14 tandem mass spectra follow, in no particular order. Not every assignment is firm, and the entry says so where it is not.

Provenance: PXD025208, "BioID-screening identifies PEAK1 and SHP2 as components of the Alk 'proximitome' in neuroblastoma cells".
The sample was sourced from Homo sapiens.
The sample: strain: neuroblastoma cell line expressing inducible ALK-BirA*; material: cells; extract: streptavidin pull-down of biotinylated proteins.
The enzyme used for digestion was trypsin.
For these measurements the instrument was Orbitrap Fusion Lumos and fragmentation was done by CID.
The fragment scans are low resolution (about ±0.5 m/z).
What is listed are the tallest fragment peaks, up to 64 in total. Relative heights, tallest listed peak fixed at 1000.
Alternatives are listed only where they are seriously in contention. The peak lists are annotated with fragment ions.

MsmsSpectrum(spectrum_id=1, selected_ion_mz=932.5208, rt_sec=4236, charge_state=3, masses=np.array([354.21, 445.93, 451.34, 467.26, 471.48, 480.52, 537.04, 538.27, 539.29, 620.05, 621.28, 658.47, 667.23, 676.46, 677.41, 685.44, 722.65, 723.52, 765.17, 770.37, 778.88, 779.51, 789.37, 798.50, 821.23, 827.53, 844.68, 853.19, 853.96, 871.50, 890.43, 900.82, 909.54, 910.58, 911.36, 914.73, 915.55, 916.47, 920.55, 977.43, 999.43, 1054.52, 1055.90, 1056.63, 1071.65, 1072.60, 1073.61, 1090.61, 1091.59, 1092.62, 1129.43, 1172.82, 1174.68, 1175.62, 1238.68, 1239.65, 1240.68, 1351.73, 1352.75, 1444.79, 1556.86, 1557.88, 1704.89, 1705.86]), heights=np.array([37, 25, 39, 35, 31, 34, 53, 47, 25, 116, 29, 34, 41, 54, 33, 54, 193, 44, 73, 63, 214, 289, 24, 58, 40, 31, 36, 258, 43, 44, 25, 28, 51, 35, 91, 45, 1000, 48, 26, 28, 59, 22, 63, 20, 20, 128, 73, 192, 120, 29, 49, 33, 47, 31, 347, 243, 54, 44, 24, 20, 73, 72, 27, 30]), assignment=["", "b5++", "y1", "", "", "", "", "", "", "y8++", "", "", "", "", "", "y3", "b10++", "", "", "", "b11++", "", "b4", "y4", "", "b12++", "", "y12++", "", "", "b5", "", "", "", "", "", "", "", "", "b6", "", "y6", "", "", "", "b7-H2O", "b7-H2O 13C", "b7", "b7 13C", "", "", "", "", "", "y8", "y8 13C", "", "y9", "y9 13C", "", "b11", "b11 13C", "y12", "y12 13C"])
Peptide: (tmtpro)-FSHLTSLPQQLPSQQLM(ox)SK(tmtpro) with an M+1 precursor - firm, 98%

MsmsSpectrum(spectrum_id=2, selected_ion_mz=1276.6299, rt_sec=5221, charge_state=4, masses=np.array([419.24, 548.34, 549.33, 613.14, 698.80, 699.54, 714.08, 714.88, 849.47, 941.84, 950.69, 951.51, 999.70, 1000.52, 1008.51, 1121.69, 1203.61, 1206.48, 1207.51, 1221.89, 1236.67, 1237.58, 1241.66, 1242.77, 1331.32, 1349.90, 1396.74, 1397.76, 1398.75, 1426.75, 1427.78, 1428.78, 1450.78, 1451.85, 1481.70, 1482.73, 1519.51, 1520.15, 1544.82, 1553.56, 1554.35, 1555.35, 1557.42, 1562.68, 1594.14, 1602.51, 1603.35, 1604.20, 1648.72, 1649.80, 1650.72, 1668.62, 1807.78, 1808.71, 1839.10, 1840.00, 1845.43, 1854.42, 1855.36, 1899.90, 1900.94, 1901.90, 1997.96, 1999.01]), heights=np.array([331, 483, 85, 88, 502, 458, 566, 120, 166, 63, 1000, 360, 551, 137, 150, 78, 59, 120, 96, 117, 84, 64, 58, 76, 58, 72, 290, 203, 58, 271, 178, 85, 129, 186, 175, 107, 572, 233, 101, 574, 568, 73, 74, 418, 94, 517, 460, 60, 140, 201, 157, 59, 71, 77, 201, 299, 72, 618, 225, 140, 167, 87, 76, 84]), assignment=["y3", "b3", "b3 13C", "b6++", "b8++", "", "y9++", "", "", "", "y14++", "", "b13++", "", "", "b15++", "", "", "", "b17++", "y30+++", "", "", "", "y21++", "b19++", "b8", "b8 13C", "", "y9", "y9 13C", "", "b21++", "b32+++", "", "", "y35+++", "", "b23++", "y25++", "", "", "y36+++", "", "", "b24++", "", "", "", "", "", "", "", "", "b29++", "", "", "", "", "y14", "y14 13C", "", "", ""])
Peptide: (tmtpro)-GADPFK(tmtpro)GDPFQNDPFAEQQTTSTDPFGGDPFK(tmtpro)ESDPFR with an M+1 precursor - good, 90%

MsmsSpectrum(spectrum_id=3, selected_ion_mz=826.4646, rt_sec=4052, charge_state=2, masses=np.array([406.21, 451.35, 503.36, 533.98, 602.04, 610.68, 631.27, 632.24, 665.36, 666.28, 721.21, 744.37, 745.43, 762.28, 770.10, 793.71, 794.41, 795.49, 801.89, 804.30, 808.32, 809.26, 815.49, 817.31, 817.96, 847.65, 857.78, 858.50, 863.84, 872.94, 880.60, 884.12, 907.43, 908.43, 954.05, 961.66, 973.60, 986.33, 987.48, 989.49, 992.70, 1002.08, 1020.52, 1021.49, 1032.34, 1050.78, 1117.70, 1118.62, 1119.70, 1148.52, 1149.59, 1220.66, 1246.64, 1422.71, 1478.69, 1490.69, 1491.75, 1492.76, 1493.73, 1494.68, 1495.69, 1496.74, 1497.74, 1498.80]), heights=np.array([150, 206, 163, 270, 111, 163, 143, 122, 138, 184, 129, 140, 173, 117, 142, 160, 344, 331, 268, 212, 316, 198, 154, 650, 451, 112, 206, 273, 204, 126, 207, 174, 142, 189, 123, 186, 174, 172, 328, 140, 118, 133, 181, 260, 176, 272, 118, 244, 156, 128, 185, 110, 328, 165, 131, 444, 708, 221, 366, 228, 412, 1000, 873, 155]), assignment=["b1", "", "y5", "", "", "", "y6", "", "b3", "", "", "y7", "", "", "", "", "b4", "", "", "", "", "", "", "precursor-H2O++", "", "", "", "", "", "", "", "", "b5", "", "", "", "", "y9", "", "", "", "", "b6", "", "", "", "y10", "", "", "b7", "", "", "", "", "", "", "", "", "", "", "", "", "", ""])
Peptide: (tmtpro)-TQMELLQAGLSR with an M+1 precursor - good, 85% / (tmtpro)-TQMELLQ(deam)AGLSR - speculative, 15%

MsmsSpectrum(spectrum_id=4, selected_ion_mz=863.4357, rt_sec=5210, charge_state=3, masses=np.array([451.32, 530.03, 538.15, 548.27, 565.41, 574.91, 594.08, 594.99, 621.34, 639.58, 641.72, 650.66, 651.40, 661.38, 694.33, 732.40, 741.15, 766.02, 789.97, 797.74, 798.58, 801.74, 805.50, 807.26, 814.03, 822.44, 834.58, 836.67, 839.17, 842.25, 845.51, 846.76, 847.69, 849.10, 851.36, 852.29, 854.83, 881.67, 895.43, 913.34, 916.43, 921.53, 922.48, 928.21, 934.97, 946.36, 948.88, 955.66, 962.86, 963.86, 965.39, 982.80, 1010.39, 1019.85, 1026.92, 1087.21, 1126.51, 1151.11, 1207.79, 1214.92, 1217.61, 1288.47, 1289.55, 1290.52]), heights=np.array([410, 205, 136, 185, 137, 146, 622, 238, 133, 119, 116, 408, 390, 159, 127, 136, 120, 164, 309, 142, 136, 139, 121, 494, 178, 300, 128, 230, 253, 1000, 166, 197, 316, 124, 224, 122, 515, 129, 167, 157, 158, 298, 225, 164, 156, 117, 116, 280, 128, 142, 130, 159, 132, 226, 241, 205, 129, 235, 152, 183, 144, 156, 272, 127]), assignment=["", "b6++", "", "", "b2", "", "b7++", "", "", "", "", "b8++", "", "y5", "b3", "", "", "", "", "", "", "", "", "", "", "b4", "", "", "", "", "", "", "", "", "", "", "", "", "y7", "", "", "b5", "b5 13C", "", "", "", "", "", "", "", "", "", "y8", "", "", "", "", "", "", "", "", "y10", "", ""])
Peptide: (tmtpro)-FLEQVHQLYDDSFPM(ox)EIR with an M+1 precursor - good, 85% / (tmtpro)-FLEQVHQLYDDSFP(ox)MEIR with an M+1 precursor - speculative, 10% / (tmtpro)-FLEQVHQ(deam)LYDDSFPM(ox)EIR - speculative, 5%

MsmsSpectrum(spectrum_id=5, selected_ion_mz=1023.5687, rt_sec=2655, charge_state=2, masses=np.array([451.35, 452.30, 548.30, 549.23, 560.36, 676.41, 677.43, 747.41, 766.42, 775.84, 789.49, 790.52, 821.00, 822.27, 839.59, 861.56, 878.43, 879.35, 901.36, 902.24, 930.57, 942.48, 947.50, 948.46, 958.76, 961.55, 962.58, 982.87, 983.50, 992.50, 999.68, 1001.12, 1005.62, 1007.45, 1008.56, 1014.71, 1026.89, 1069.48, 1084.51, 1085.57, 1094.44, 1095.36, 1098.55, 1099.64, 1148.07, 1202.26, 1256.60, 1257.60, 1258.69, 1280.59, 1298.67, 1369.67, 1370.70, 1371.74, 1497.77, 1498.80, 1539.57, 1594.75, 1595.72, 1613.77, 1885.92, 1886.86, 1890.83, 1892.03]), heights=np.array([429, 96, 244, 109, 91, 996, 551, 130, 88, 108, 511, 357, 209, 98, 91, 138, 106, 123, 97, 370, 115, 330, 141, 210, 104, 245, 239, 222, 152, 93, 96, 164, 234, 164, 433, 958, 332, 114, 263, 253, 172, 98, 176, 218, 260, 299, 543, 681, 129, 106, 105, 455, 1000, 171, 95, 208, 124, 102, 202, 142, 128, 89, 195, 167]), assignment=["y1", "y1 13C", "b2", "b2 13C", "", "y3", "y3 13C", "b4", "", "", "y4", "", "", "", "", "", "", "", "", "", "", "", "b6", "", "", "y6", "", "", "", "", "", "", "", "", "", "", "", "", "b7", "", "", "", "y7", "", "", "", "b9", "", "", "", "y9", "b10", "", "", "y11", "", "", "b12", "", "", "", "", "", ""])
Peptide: (tmtpro)-QDAQSLHGDIPQK(tmtpro) with an M+1 precursor - firm, 99%

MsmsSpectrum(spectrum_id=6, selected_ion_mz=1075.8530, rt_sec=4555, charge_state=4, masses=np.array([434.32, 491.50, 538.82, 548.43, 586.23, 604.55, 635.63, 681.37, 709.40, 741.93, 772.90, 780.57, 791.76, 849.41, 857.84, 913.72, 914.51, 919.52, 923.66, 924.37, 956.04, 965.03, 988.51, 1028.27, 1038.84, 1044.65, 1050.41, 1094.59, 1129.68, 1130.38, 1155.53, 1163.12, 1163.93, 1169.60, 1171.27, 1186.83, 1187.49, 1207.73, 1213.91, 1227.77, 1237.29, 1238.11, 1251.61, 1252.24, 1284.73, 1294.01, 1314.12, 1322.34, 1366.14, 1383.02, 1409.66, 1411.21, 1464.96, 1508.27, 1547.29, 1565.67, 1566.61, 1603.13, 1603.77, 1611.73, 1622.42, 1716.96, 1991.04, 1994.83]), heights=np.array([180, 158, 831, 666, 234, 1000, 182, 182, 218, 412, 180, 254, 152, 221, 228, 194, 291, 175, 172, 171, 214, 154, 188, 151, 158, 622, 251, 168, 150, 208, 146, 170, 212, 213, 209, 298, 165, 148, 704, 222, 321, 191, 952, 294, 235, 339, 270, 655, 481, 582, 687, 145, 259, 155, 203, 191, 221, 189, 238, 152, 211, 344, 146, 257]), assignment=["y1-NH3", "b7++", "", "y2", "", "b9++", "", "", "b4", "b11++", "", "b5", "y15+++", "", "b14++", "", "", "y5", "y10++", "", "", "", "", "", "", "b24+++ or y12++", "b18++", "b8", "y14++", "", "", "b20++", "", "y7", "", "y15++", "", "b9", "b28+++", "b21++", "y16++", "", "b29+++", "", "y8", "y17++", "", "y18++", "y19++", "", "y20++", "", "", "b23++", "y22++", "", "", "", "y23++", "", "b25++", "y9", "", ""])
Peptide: (tmtpro)-GPHLANSILFQSSGLTNGIIEEK(tmtpro)DIHEELPK(tmtpro) with an M+1 precursor - firm, 98%

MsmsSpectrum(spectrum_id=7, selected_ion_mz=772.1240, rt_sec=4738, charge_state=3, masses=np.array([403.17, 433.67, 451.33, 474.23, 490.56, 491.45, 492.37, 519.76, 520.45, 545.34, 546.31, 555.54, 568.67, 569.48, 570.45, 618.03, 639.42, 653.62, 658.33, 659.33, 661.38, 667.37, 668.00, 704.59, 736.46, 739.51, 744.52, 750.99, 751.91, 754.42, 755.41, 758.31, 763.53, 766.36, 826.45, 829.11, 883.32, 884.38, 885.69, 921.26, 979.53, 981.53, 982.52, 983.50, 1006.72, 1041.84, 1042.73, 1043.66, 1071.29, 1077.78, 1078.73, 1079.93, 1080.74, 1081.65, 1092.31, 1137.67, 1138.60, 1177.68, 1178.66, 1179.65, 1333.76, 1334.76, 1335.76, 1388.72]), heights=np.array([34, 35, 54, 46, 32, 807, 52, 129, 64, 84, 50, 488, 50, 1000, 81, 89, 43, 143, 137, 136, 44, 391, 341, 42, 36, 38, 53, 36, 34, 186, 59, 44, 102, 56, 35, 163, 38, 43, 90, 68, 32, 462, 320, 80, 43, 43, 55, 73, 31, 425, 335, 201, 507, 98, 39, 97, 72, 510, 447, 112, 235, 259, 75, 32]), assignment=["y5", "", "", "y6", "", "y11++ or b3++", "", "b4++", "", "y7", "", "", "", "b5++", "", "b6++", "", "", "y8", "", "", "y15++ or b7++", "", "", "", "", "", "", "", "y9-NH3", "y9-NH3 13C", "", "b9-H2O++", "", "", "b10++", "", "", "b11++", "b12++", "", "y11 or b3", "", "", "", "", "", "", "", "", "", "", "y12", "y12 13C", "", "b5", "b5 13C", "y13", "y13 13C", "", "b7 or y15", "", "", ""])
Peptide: (tmtpro)-M(ox)K(tmtpro)D(-h2o)GVPVPLIIAAGGGGR - tentative, 60%

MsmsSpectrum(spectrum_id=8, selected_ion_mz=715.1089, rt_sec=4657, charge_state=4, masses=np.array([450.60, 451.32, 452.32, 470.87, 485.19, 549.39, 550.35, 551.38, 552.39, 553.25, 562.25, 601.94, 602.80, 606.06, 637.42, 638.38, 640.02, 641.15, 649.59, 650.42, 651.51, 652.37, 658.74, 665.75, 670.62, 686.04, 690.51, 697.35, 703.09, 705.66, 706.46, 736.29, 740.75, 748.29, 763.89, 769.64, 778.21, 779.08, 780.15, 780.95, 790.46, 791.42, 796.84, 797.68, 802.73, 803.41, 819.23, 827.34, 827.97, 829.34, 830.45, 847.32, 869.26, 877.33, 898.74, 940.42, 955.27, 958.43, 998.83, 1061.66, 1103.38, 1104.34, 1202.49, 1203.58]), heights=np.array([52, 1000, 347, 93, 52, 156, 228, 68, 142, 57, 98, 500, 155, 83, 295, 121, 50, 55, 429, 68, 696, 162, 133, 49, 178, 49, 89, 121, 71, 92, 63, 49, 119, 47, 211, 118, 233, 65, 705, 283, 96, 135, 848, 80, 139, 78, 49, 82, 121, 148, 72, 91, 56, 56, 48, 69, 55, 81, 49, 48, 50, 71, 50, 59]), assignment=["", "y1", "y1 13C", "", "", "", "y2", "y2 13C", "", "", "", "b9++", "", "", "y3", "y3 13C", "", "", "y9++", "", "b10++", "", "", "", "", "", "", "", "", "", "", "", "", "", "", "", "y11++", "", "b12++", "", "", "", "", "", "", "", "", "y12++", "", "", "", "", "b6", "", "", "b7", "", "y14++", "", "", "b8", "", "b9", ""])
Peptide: (tmtpro)-DGSC(mmts)GVAYVVQEPGDYEVSVK(tmtpro) with an M+2 precursor - firm, 98%

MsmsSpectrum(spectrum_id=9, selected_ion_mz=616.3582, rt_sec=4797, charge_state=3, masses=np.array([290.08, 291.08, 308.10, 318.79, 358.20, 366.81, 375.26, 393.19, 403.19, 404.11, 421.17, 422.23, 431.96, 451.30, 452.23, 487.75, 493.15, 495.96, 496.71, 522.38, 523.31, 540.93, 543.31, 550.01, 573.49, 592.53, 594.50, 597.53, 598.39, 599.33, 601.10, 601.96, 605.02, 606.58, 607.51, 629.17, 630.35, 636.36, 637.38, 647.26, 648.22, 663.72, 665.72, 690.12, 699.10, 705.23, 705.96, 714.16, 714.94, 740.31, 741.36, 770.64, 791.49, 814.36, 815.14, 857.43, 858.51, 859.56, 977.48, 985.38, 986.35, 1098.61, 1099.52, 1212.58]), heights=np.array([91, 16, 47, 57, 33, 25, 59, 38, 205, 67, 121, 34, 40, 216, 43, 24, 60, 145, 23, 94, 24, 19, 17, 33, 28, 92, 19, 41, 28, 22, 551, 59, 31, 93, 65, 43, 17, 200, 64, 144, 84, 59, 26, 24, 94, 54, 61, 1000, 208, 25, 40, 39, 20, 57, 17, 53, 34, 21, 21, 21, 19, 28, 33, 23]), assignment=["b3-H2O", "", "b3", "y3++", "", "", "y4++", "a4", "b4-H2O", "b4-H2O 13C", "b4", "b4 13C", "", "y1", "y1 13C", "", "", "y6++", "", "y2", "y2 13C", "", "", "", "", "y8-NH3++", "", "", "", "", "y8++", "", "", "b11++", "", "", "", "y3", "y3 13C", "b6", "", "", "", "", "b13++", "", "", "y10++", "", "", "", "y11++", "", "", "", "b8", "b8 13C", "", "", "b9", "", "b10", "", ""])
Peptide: GYSLPEPIQLLNAK(tmtpro) - firm, 99%

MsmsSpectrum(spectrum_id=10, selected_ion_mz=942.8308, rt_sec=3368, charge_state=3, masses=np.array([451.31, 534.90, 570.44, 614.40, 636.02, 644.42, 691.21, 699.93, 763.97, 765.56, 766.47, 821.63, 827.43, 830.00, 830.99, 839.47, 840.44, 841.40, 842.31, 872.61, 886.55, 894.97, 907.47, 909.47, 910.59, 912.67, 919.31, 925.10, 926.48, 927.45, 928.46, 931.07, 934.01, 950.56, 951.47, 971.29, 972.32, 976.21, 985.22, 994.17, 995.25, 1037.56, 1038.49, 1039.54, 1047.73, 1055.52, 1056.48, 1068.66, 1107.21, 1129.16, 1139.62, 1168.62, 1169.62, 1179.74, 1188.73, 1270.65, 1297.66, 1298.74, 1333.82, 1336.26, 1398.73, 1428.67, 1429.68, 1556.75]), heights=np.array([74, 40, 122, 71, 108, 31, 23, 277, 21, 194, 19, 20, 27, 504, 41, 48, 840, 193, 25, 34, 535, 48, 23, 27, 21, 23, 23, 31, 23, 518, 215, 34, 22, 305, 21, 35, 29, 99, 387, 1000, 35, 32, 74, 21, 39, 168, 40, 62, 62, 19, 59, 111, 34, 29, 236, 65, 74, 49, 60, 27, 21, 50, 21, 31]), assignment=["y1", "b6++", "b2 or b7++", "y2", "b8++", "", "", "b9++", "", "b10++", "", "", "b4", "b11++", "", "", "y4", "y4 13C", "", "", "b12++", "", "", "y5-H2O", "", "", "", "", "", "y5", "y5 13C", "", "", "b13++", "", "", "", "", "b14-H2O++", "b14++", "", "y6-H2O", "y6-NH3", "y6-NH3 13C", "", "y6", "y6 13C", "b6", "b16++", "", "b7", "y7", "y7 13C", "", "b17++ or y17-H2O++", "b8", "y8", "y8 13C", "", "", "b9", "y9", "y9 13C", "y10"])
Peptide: K(tmtpro)HQELQAMQMELQSPEYK(tmtpro) - good, 90% / (tmtpro)-KHQELQAMQMELQSPEYK(tmtpro) - speculative, 5%

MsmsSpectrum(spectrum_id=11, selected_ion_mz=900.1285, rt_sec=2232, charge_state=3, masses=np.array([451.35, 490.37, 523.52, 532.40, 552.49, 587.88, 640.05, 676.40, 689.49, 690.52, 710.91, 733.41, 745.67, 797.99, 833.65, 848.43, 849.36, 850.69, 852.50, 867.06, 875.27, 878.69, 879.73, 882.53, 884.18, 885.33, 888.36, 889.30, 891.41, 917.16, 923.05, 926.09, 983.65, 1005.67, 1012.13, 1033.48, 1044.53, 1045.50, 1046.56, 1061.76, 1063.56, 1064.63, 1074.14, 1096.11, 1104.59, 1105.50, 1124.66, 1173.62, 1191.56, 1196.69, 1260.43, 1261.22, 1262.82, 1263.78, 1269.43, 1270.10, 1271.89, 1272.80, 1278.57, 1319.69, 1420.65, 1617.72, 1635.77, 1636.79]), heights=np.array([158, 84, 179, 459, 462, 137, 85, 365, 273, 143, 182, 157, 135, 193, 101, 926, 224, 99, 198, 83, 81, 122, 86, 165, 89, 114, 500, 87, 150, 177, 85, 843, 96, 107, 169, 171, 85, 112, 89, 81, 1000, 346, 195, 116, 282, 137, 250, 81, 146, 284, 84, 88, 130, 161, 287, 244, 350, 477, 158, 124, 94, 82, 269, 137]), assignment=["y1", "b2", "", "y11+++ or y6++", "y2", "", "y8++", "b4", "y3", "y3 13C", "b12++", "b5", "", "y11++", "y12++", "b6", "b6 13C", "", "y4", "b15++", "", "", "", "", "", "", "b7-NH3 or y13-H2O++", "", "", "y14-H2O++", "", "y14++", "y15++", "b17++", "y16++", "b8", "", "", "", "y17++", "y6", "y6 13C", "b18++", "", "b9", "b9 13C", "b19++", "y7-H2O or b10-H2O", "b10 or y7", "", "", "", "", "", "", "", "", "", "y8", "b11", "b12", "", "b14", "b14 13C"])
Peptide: (tmtpro)-ANSVGN(deam)GQASQTSQPNYHTK(tmtpro) - firm, 99%

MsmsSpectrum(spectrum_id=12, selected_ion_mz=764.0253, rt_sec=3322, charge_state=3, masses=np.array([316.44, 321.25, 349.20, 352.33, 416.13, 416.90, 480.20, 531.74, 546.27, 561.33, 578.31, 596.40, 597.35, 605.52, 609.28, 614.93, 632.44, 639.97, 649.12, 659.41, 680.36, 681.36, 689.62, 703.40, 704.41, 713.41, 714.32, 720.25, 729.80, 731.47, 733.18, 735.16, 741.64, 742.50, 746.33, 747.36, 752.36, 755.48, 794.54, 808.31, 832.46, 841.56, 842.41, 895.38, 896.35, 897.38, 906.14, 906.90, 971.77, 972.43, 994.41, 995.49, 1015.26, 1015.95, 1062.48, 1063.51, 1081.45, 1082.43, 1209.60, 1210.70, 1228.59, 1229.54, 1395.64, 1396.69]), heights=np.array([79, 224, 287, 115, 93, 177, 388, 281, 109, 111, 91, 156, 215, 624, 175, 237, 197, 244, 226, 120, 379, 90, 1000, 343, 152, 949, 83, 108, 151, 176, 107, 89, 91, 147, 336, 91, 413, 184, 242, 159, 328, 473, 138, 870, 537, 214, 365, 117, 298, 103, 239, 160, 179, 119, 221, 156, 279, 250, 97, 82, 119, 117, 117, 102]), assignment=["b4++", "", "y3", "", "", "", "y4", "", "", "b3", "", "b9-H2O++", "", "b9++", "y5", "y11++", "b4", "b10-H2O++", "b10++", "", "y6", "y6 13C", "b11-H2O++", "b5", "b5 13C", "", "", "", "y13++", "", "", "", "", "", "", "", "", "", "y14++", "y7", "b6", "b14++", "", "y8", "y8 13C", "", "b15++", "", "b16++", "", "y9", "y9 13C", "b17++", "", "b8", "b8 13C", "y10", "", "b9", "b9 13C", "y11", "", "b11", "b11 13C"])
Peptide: (tmtpro)-AANAAEN(deam)DFSVSQAEMSSR - good, 95%

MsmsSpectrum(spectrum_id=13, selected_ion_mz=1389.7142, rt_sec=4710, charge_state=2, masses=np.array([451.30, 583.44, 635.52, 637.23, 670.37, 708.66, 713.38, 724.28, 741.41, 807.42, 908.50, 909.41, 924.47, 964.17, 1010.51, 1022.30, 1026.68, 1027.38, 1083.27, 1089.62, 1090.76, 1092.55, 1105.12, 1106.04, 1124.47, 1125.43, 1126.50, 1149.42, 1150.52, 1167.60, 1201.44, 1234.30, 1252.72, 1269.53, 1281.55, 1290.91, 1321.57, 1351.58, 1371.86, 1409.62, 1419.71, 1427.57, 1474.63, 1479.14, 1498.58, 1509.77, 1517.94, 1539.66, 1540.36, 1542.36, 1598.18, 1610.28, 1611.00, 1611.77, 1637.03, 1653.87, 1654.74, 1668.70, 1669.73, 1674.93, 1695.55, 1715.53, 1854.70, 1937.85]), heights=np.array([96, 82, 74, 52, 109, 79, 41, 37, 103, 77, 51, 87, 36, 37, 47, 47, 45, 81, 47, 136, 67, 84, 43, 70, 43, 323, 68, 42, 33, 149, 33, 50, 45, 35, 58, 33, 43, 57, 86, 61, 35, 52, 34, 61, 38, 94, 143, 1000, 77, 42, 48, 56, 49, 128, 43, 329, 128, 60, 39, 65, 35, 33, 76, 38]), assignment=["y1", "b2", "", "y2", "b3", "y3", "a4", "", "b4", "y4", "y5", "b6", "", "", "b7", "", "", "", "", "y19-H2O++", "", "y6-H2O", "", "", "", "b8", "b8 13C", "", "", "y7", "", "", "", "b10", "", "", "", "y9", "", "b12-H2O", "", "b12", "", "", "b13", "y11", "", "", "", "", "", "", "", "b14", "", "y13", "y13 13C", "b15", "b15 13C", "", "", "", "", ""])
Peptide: (tmtpro)-YDSAPATDGSGTALGW(ox)TVAWK(tmtpro) - fair, 70%

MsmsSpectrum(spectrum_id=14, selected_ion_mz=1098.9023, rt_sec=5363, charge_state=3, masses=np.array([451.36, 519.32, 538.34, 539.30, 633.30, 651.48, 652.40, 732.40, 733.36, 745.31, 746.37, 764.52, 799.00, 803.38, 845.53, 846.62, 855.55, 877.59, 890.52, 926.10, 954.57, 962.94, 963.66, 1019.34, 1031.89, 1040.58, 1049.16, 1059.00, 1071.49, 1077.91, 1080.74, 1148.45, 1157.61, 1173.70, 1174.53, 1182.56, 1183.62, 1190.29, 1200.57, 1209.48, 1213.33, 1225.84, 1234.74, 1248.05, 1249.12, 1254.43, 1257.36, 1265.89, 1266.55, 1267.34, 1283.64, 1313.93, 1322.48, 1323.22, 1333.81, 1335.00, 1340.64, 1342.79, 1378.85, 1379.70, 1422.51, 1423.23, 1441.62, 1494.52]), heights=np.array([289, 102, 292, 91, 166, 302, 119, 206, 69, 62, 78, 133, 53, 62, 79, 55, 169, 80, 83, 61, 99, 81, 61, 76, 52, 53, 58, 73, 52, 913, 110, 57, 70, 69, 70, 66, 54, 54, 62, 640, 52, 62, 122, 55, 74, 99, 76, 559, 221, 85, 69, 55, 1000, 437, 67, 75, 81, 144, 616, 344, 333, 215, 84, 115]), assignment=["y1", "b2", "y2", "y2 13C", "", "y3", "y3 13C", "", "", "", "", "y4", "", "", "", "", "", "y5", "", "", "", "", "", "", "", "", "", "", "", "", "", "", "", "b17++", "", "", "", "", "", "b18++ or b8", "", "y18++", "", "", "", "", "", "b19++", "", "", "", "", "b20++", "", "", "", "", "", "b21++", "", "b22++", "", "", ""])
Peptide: (tmtpro)-TLPEVC(mmts)SEQDELDFLM(ox)EALIISK(tmtpro) with an M+1 precursor - good, 95% / (tmtpro)-TLP(ox)EVC(mmts)SEQDELDFLMEALIISK(tmtpro) with an M+1 precursor - speculative, 5%